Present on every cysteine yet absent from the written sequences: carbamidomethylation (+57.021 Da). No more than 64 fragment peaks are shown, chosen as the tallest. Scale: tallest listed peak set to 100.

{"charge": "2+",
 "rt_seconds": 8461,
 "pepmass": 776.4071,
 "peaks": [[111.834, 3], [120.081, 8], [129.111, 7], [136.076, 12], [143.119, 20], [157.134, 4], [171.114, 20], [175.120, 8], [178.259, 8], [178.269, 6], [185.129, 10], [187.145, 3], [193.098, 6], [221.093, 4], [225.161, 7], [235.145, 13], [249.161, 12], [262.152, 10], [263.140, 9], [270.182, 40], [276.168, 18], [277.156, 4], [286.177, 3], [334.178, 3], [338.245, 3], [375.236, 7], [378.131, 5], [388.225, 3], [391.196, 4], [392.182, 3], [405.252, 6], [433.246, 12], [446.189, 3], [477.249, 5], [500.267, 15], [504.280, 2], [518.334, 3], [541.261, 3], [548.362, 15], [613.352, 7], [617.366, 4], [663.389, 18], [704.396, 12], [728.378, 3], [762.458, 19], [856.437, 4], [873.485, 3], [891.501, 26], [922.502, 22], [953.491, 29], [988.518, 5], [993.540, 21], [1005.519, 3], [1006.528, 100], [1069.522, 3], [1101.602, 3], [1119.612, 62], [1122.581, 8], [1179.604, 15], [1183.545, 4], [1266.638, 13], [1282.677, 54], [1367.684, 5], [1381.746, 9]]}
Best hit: LATSGEAFASLIDTR
Chance of being right: 0.99
Molecular formula: C67H110N18O24 | Precursor error: +3.6 ppm | Bond coverage: 13 of 14 | Organism: Rhizobium etli | Measured neutral mass: 1550.800 Da | Residues the ladder does not order: L1-A2
What each peak is: immonium F at 120.081; a2 at 157.134; y1 at 175.120; b2 at 185.129; y2 at 276.168; b3 at 286.177; y7²⁺ at 388.225; y3 at 391.196; y4 at 504.280; b6-H2O at 541.261; y5 at 617.366; y6 at 704.396; y8 at 922.502; y9 at 993.540; y10 at 1122.581; y11 at 1179.604; y12 at 1266.638; y13 at 1367.684
Probably mixed in: GYFDDPGADLPPMR/2 at m/z 775.85, with b2 at 221.093; y4 at 500.267; y5 at 613.352; y6 at 728.378; y8 at 856.437; y9 at 953.491; y11 at 1183.545

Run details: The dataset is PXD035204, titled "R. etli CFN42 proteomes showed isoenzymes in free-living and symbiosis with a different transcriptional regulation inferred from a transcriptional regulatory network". Taxon: Rhizobium etli CFN 42. Recorded for this sample: strain: CFN42; material: bacteroids from root nodules; setting: symbiosis with Phaseolus vulgaris; time: 18 days post-inoculation. Protein cleavage by trypsin. Peptides were fragmented with HCD and the spectra were recorded on LTQ.